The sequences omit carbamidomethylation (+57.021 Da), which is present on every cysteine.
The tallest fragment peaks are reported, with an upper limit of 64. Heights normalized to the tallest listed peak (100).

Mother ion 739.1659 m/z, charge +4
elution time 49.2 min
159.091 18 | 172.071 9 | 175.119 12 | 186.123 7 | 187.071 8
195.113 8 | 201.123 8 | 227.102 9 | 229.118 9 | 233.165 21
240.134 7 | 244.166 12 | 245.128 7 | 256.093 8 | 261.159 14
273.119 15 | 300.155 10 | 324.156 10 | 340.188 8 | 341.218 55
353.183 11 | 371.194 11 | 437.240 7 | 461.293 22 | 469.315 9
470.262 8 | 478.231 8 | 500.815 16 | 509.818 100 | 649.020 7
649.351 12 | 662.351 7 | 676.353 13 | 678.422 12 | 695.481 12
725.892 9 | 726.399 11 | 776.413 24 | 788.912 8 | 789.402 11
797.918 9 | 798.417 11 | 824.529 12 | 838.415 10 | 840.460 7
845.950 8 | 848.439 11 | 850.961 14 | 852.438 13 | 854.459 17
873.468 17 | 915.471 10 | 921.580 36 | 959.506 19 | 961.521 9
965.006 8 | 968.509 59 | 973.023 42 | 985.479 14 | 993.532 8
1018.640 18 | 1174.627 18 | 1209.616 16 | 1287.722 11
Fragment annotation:
ion	m/z
y2	244.17
y3	341.22
y4	469.32
y6	695.48
y7	824.53
y8	921.58
y8 2+	461.29
y9	1018.64
y9 2+	509.82
b2	187.07
b3	300.16
b4	371.19
b5	470.26
b12 2+	676.35
b13 2+	725.89
b15 2+	797.92
b16 2+	854.46
b18 2+	968.51
y9-H2O 2+	500.82
b4-H2O	353.18
b15-H2O 2+	788.91
b15-NH3 2+	789.40
b16-NH3 2+	845.95
b18-H2O 2+	959.51
PP internal	195.11
VE-CO internal	201.12
PE internal	227.10
VE internal	229.12
PPE internal	324.16
PEL internal	340.19
PPEL internal	437.24
PPELIK internal	678.42
b13 2+ iso1	726.40
b15 2+ iso1	798.42
Putative IDs:
- EGIAVEKPIYNHVSGLLDPPELIKPPK 99%
Modifications: none; Calculated mass: 2952.6324 Da; Error: +0.7 ppm; Cleavages seen: 15 of 26; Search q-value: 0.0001; Measured neutral mass: 2952.634 Da; Stretches of unproven order: E1-G2, E6-H12, S14-G15, L17-D18, P26-K27
Looks chimeric with: NGTPFWNLLTVTPIKDDTGK (3+, m/z 739.72): b2 172.07, b3 273.12, y7 776.41, y8 873.47, y11 1174.63, y12 1287.72

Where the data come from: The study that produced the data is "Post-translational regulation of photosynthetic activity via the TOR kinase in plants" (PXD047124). Organism of origin: Nicotiana benthamiana. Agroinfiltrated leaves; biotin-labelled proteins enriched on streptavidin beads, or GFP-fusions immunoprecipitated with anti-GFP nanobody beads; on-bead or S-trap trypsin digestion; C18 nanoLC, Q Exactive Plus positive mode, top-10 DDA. Experimental condition: material: leaf; treatment: biotin labelling; time: 2 h; extract: streptavidin enrichment of biotinylated proteins. Protease: trypsin. How were the ions fragmented? By HCD.